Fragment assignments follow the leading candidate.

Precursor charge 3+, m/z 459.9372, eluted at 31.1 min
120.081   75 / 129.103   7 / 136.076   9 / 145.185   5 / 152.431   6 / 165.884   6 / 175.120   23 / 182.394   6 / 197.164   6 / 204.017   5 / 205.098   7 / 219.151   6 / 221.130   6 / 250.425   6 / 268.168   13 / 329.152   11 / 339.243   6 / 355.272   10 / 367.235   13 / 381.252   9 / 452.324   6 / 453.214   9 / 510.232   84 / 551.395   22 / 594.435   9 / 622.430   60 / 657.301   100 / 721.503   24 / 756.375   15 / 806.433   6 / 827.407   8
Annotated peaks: 175.120 is y1+ | 453.214 is y3+ | 510.232 is y4+ | 657.301 is y5+ | 329.152 is y5++ | 756.375 is y6+ | 827.407 is y7+ | 355.272 is b3+ | 452.324 is b4+ | 551.395 is b5+ | 622.430 is b6+ | 721.503 is b7+ | 594.435 is a6+ | 205.098 is int FG | 268.168 is int PVA | 367.235 is int PVAV | 381.252 is int LPVA | 120.081 is Imm-F | 136.076 is Imm-Y
Match: KILPVAVFGYDR, almost certain
Theoretical neutral mass: 1376.7816 Da; Intensity explained: 88%; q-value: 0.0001

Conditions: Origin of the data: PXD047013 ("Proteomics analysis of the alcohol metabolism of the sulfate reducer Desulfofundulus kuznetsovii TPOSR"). The biological material was derived from Desulfofundulus sp. TPOSR. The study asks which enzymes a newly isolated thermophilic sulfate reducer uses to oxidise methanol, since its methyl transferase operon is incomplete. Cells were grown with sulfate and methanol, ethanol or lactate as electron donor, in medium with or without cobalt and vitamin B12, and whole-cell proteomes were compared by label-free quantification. Recorded for this sample: strain: TPOSR (DSM 110707); genome: GCF_011393055.1; material: cells; treatment: lactate (20 mM) as electron donor; time: mid-exponential phase. Digestion: trypsin. The fragmentation method was HCD, and the measurements were made on Orbitrap Exploris 480.